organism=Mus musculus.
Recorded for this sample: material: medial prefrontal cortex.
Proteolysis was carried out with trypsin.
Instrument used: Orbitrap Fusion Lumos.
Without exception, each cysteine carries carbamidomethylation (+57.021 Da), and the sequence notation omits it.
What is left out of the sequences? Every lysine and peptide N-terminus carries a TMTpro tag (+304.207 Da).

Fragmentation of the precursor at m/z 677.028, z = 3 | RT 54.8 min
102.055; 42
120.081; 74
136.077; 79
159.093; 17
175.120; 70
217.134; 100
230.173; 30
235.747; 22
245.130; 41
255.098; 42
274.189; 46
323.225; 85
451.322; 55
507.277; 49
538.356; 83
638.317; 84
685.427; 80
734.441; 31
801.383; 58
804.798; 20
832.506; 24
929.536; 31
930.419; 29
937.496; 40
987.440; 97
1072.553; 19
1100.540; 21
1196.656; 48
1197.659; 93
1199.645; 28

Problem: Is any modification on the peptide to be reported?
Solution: Negative.

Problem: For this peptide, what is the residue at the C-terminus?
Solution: Lysine (K)

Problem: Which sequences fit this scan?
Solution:
- SDMYEGLPFFSK - 0.99

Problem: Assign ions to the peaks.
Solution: y1 +K 451.32 | y2 +S 538.36 | y3 +F 685.43 | y4 +F 832.51 | y5 +P 929.54 | b2 +SD 507.28 | b3 +M 638.32 | b4 +Y 801.38 | b5 +E 930.42 | b6 +G 987.44 | b7 +L 1100.54 | internal PF-CO 217.13 | internal PF 245.13 | immonium E 102.06 | immonium F 120.08 | immonium Y 136.08

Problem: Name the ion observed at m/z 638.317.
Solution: The peak at m/z 638.317 is the ion b3, which here means the first 3 residues (SDM), charge 1+.

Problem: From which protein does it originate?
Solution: Calcium-independent phospholipase A2-gamma (Pnpla8, Q8K1N1), residues 764 to 775.

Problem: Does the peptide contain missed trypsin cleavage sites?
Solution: Missed cleavages: none.